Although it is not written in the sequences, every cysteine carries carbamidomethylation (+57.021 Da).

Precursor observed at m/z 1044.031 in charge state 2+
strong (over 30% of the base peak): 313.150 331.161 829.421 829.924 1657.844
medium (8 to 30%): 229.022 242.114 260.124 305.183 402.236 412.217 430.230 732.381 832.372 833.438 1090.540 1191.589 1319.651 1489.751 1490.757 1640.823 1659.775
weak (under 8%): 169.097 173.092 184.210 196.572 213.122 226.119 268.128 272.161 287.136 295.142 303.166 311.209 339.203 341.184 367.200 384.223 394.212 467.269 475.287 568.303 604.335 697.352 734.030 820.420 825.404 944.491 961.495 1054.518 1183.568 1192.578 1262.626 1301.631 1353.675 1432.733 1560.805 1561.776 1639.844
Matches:
1. SATAVPAGLGATEQTQEGLTGK, 99%
Mods: none | Elemental formula: C87H147N25O34 | Theoretical neutral mass: 2086.0542 Da | Bonds covered: 16 of 21 | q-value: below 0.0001 | Source protein: Protein bassoon (BSN, Q9UPA5) | Protein's organism: Homo sapiens | Stretches of unproven order: S1-T3, G18-L19, T20-K22
Interpreted peaks:
- 169.097: int PA
- 173.092: int AT
- 226.119: int PAG
- 242.114: b3-H2O
- 260.124: b3
- 272.161: int TAV
- 303.166: a4
- 305.183: y3
- 313.150: b4-H2O
- 331.161: b4
- 339.203: int AVPA
- 402.236: a5
- 412.217: b5-H2O
- 430.230: b5
- 475.287: y5
- 604.335: y6
- 732.381: y7
- 820.420: y17-H2O^2+
- 829.421: y17^2+
- 829.924: y17^2+ M+1
- 833.438: y8
- 961.495: y9
- 1090.540: y10
- 1191.589: y11
- 1262.626: y12
- 1301.631: y13-H2O
- 1319.651: y13
- 1432.733: y14
- 1489.751: y15
- 1490.757: y15 M+1
- 1560.805: y16
- 1639.844: y17-H2O
- 1640.823: y17-NH3
- 1657.844: y17

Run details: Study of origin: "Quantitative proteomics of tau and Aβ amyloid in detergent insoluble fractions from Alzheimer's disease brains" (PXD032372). The sample was obtained from Homo sapiens. Conditions of this sample: material: frontal cortex; clinical group: Alzheimer's disease. Digestion protease: trypsin. Fragmentation was carried out by HCD, with Orbitrap Eclipse as the instrument.